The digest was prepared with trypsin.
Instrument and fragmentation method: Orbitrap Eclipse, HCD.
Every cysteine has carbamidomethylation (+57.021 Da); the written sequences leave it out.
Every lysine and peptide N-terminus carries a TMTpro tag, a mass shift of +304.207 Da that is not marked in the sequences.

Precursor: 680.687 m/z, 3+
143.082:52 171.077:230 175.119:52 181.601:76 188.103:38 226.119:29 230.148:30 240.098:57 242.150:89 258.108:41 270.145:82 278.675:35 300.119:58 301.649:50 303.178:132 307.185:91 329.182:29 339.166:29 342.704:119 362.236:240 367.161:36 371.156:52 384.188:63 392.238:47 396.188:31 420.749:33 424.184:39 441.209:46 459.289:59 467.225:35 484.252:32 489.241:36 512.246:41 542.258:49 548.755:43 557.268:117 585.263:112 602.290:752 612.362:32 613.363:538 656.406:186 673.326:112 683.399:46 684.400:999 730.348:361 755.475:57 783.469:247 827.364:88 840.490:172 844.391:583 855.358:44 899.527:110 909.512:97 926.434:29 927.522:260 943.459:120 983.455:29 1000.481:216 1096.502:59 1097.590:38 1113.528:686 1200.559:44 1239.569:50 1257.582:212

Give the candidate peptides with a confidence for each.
{"GPPGAVGSP[+15.9949]GVNGAP[+15.9949]GEAGR": "fairly confident"}

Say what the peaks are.
175.119 -> y1; 303.178 -> y3; 489.241 -> y5; 602.290 -> y6; 301.649 -> y6(2+); 673.326 -> y7; 730.348 -> y8; 844.391 -> y9; 943.459 -> y10; 1000.481 -> y11; 1113.528 -> y12; 557.268 -> y12(2+); 1200.559 -> y13; 1257.582 -> y14; 362.236 -> b1; 459.289 -> b2; 613.363 -> b4; 684.400 -> b5; 783.469 -> b6; 840.490 -> b7; 927.522 -> b8; 1097.590 -> b10; 585.263 -> y6-17; 827.364 -> y9-17; 926.434 -> y10-17; 983.455 -> y11-17; 1096.502 -> y12-17; 548.755 -> y12-17(2+); 1239.569 -> y14-18; 909.512 -> b8-18; 656.406 -> a5; 755.475 -> a6; 899.527 -> a8; 143.082 -> internal-P[+15.9949]G-28; 171.077 -> internal-P[+15.9949]G; 226.119 -> internal-PGA; 240.098 -> internal-GSP[+15.9949]-18; 258.108 -> internal-GSP[+15.9949]; 270.145 -> internal-P[+15.9949]GV; 300.119 -> internal-P[+15.9949]GE; 371.156 -> internal-AP[+15.9949]GE; 384.188 -> internal-P[+15.9949]GVN; 441.209 -> internal-P[+15.9949]GVNG; 512.246 -> internal-P[+15.9949]GVNGA

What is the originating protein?
Collagen alpha-2(I) chain (Col1a2, Q01149), residues 913 to 932.

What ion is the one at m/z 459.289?
The ion at m/z 459.289 is b2, corresponding to the first 2 residues (GP), charge 1+.